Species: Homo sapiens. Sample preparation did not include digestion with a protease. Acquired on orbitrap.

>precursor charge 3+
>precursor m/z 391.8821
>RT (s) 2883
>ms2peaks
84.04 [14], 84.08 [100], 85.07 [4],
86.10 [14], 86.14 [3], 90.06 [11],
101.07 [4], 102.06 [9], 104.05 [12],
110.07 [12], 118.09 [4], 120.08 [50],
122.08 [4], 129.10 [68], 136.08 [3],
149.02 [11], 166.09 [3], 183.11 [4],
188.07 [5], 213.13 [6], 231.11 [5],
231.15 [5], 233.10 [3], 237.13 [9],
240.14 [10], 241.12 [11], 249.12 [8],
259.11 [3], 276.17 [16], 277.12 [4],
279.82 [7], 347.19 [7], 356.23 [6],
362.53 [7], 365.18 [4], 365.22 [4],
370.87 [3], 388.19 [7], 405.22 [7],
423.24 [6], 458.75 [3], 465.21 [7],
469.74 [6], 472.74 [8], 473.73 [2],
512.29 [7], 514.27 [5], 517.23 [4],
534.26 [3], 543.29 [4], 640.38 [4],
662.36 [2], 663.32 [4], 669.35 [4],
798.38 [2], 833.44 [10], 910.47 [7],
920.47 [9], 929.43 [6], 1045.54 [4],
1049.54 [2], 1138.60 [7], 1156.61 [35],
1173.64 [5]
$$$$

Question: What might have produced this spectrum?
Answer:
1) KEFEKFKFA (confidence 99%)

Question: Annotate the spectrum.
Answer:
  84.04 imm. E-H2O
  84.08 imm. K-NH3
  90.06 y1
  102.06 imm. E
  120.08 imm. F
  183.11 y3(2+)
  237.13 y2
  240.14 b2-H2O
  241.12 b2-NH3
  365.22 y3
  388.19 b3-NH3
  405.22 b3
  423.24 internal FKF
  458.75 y7(2+)
  512.29 y4
  514.27 y8-H2O(2+)
  517.23 b4-NH3
  534.26 b4
  640.38 y5
  662.36 b5
  1045.54 y8
  1173.64 precursor